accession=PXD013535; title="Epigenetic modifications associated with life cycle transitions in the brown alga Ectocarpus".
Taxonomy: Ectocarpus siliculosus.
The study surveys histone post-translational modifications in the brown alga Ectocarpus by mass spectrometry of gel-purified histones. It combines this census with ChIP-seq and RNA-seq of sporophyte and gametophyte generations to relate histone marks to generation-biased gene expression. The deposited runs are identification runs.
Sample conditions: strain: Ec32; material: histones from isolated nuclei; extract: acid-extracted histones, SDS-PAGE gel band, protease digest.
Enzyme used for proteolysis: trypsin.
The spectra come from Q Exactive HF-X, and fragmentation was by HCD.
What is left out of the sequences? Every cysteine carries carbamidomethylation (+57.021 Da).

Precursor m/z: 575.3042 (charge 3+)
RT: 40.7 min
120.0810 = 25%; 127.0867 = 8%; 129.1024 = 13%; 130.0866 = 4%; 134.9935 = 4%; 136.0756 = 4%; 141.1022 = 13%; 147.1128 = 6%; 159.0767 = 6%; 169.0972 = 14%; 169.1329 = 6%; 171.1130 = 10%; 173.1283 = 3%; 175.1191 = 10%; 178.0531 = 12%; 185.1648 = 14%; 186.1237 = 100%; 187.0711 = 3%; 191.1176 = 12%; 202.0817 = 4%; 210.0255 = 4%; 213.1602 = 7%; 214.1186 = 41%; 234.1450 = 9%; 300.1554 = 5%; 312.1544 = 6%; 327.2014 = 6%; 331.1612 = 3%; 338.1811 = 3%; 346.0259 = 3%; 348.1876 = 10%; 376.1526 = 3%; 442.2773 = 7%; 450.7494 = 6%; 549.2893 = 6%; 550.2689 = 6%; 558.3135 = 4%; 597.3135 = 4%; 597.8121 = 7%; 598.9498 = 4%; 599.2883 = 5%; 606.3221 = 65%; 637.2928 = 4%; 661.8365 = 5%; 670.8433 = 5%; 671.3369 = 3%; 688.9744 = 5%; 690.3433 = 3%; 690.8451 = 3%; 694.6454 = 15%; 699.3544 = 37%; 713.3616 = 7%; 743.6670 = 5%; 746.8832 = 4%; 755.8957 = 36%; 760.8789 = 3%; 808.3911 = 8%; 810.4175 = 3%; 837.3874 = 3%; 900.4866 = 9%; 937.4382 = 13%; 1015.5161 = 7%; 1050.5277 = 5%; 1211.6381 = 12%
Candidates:
- NVIGEPVDERGPINSK 99%
Modified residues: none
Precursor mass error: +0.4 ppm
Residues whose order the peaks leave open: N1-V2, P6-V7, E9-I13
Explained peaks: 147.11 y1+ +K, 234.15 y2+ +S, 348.19 y3+ +N, 900.49 y8+, 450.75 y8++, 1015.52 y9+ +D, 1211.64 y11+ +PV, 606.32 y11++, 670.84 y12++ +E, 699.35 y13++ +G, 755.90 y14++ +I, 214.12 b2+ +NV, 327.20 b3+ +I, 129.10 y1-H2O+, 130.09 y1-NH3+, 331.16 y3-NH3+, 597.31 y11-H2O++, 597.81 y11-NH3++, 661.84 y12-H2O++, 690.34 y13-H2O++, 690.85 y13-NH3++, 186.12 a2+, 159.08 internal GE-CO, 171.11 internal IG, 185.16 internal VI-CO, 187.07 internal GE, 202.08 internal NS, 213.16 internal VI, 300.16 internal IGE, 312.15 internal PVD